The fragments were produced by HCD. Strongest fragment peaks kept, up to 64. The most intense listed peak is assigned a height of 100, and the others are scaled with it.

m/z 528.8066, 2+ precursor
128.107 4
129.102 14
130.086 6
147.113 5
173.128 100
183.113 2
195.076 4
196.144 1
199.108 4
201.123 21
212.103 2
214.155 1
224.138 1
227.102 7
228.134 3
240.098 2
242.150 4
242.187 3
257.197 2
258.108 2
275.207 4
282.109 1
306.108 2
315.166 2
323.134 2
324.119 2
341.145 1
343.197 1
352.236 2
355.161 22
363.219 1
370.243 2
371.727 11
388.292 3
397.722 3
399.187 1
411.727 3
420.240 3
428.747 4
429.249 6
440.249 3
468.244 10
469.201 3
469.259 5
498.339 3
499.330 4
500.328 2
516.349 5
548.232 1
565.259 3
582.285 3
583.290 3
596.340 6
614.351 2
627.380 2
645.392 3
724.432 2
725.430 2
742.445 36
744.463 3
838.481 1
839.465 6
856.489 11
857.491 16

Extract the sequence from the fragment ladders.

The precursor at m/z 528.8066, charge 2+, has a neutral mass of 1055.599 Da.

From a start of water plus a proton (19.018), the y ions read from the C-terminal end:
y1 147.113: +128.095 = K
y2 275.207: +128.094 = K
y3 388.292: +113.085 = L/I
y4 516.349: +128.057 = Q
y5 645.392: +129.043 = E
y6 742.445: +97.053 = P
y7 856.489: +114.044 = N
Remainder from the last y ion to MH+: 200.12 = possibly L/I + S, or T + V

b series from the N-terminal end, starting value H+ (1.007):
b2 201.123: +200.116 = possibly L/I + S, or T + V
b3 315.166: +114.043 = N

Together the steps give (200.116 Da)NPEQLKK, with each open stretch written as its mass. L is written for L/I.

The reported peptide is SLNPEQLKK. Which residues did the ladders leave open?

SL weighs 200.116, for the gap of 200.116.
The whole peptide comes to 1055.598 Da, against 1055.599 measured.

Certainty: firm, 99%
Labelled peaks: y_1 +K at 147.113; y_2 +K at 275.207; y_3 +L at 388.292; y_4 +Q at 516.349; y_5 +E at 645.392; y_6 +P at 742.445; y_6^2 at 371.727; y_7 +N at 856.489; y_7^2 at 428.747; b_2 +SL at 201.123; b_3 +N at 315.166; y_1-H2O at 129.102; y_1-NH3 at 130.086; y_2-H2O at 257.197; y_4-H2O at 498.339; y_5-H2O at 627.380; y_6-H2O at 724.432; y_7-H2O at 838.481; y_7-NH3 at 839.465; b_2-H2O at 183.113; a_2 at 173.128; internal-PE-CO at 199.108; internal-NP at 212.103; internal-QL-CO at 214.155; internal-PE at 227.102; internal-LN at 228.134; internal-EQ-H2O at 240.098; internal-QL at 242.150; internal-LK at 242.187; internal-EQ at 258.108; internal-NPE-H2O at 323.134; internal-NPE at 341.145; internal-PEQ at 355.161; internal-QLK at 370.243; internal-PEQL at 468.244; internal-NPEQ at 469.201; internal-PEQLK at 596.340